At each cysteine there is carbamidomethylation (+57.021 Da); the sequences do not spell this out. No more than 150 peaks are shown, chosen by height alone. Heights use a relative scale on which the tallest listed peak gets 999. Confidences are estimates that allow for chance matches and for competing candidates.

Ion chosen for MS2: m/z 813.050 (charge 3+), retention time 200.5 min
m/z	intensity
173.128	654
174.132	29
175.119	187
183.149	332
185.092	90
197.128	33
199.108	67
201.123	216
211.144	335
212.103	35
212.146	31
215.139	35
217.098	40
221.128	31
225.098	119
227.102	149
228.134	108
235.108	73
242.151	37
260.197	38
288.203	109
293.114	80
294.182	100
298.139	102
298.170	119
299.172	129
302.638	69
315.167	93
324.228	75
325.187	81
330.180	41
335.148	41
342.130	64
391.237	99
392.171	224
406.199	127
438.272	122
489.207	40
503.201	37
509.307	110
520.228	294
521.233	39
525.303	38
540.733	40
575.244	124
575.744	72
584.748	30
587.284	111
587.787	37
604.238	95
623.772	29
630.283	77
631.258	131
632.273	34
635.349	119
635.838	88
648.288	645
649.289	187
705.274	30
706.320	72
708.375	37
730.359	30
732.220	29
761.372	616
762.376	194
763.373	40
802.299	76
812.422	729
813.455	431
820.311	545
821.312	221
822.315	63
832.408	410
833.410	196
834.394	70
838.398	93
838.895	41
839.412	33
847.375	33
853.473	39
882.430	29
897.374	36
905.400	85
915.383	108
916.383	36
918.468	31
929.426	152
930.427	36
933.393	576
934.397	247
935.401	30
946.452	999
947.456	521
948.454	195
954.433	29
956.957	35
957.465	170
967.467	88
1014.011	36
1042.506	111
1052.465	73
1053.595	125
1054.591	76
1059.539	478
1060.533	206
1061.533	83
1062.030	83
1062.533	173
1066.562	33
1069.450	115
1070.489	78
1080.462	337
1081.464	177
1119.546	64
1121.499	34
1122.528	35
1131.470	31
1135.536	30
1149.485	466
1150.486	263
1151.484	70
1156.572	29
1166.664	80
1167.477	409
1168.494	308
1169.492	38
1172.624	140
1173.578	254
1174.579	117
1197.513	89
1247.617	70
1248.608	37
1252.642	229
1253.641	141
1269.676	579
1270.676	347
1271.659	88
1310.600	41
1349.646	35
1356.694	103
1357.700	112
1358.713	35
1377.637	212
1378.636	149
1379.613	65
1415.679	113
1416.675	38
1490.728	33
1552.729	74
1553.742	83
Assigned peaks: 175.119 (y1), 183.149 (internal PL-28), 185.092 (internal SP), 211.144 (internal PL), 212.146 (internal PL iso1), 217.098 (internal FS-18), 225.098 (b2), 228.134 (internal LN), 235.108 (internal FS), 242.151 (internal IQ), 299.172 (internal LNA), 324.228 (internal PLL), 335.148 (y2), 392.171 (y3), 438.272 (internal PLLN), 489.207 (b4), 503.201 (y4-17), 509.307 (internal PLLNA), 520.228 (y4), 521.233 (y4 iso1), 540.733 (b9^2), 575.244 (b10-18^2), 575.744 (b10-18^2 iso1), 604.238 (b5), 623.772 (b11-18^2), 631.258 (y5-17), 635.349 (y11^2), 648.288 (y5), 649.289 (y5 iso1), 705.274 (b6), 761.372 (y6), 762.376 (y6 iso1), 763.373 (y6 iso2), 802.299 (b7-18), 820.311 (b7), 821.312 (b7 iso1), 822.315 (b7 iso2), 832.408 (y7), 833.410 (y7 iso1), 838.398 (b15^2), 838.895 (b15^2 iso1), 905.400 (a8), 915.383 (b8-18), 916.383 (b8-18 iso1), 929.426 (y8-17), 930.427 (y8-17 iso1), 933.393 (b8), 934.397 (b8 iso1), 935.401 (b8 iso2), 946.452 (y8), 947.456 (y8 iso1), 948.454 (y8 iso2), 1014.011 (b18-18^2), 1042.506 (y9-17), 1052.465 (a9), 1059.539 (y9), 1060.533 (y9 iso1), 1061.533 (y9 iso2), 1080.462 (b9), 1081.464 (b9 iso1), 1122.528 (b20-18^2), 1149.485 (b10-18), 1150.486 (b10-18 iso1), 1151.484 (b10-18 iso2), 1167.477 (b10), 1172.624 (y10), 1252.642 (y11-17), 1253.641 (y11-17 iso1), 1269.676 (y11), 1270.676 (y11 iso1), 1356.694 (y12), 1357.700 (y12 iso1), 1358.713 (y12 iso2), 1377.637 (b12), 1378.636 (b12 iso1), 1490.728 (b13)
Top hit: HSTYDTDLFSPLLNAIQQGCR as its M+1 isotope
P(correct): 0.90
PTMs: only the fixed ones | Share of listed intensity explained: 67% | Cleavages seen: 18 of 20 | Protein: Alanine--tRNA ligase, mitochondrial (AARS2, Q5JTZ9) | Position in protein: 281-301 | Protein's organism: Homo sapiens

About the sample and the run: The sample was obtained from Homo sapiens. Conditions of this sample: strain: OVISE; material: cultured cells; genotype: ARID1A mutant with tet-inducible wild-type ARID1A; treatment: doxycycline (ARID1A induction); dose: 1 µg/ml; time: 96 h; medium: RPMI 1640 with 10% fetal calf serum. The proteins underwent trypsin digestion. Precursors were fragmented using HCD.